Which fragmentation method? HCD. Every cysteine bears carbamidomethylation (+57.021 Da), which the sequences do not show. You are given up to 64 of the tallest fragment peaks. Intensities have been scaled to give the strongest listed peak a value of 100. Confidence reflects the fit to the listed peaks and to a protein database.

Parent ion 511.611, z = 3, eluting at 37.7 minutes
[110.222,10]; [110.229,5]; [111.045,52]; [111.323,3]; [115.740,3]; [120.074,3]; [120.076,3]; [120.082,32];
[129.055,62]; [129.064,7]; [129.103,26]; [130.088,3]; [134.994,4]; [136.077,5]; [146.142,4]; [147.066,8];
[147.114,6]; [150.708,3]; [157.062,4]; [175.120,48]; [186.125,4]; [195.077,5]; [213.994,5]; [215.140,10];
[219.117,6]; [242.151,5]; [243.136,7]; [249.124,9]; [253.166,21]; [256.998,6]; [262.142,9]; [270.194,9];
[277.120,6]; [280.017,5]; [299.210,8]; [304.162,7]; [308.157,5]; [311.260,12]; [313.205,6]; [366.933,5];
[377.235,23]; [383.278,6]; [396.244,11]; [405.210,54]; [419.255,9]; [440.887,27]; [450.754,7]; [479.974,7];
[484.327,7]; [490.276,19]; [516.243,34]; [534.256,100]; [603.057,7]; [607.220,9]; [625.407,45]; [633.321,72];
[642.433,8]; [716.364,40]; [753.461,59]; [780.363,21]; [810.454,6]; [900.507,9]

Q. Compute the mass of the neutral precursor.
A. A neutral mass of 1531.811 Da follows from (m/z − 1.00728) × 3.

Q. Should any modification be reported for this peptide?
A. Yes, oxidation on M7.

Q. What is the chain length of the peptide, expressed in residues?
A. The peptide has 12 residues.

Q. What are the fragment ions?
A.
mz,ion
175.12,y1 +R
304.16,y2 +E
405.21,y3 +T
534.26,y4 +E
633.32,y5 +V
780.36,y6 +M(ox)
270.19,b2 +LR
383.28,b3 +L
625.41,b5 +EL
313.21,b5++
753.46,b6 +Q
377.24,b6++
900.51,b7 +M(ox)
450.75,b7++
516.24,y4-H2O
308.16,y5-H2O++
716.36,y6-CH4SO
253.17,b2-NH3
490.28,p-CH4SO+++
215.14,internal-LE-CO
242.15,internal-LQ
243.14,internal-LE

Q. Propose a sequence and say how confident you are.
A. LRLELQM(ox)VETER, 0.99